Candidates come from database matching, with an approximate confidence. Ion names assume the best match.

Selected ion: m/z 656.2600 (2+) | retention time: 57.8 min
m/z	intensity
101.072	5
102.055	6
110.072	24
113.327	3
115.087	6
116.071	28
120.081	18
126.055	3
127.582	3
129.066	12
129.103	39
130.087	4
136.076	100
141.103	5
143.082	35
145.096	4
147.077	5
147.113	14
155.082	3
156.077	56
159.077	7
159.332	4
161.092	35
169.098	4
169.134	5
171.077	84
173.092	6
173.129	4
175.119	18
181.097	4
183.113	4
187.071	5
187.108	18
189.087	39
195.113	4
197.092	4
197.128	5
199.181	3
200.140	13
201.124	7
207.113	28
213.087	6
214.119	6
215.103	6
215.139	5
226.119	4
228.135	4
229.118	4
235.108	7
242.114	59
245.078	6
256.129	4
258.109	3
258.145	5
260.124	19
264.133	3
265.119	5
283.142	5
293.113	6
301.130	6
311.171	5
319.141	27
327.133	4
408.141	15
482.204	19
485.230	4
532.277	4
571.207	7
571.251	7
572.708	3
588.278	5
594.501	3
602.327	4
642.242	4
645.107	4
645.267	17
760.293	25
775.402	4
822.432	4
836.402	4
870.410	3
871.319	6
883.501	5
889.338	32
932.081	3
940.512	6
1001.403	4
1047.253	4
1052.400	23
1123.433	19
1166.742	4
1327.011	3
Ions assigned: imm. E 102.055 | imm. H 110.072 | imm. Y 136.076 | int TA-28 145.096 | int TA-18 155.082 | y1 156.077 | a2 161.092 | b2-18 171.077 | int TA 173.092 | b2 189.087 | int AY-28 207.113 | int AY 235.108 | b3-18 242.114 | int ED 245.078 | b3 260.124 | int YE-28 265.119 | int YE 293.113 | y2-18 301.130 | y2 319.141 | int YY 327.133 | int YED 408.141 | y3 482.204 | int YEDY 571.207 | y4 645.267 | y5 760.293 | y6-18 871.319 | y6 889.338 | y7 1052.400 | y8 1123.433
Possible identities:
* STAYEDYYYH (99%)
Modified residues: none
Chemical formula: C61H74N12O21
Share of listed intensity explained: 61%
Bond coverage: 8 of 9
Source protein: Heterogeneous nuclear ribonucleoprotein R (HNRNPR, O43390)
Protein positions: 428-437
Taxon: Homo sapiens
Precursor neutral mass: 1310.505 Da

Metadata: The analysed material came from Homo sapiens. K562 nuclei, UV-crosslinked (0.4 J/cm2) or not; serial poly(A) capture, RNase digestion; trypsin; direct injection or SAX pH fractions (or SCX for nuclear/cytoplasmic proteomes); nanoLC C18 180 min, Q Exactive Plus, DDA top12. Recorded for this sample: strain: K562; material: nuclear fraction; extract: total protein; method: nanoLC-MS/MS Q Exactive Plus, data-dependent. Note that fragmentation was by HCD.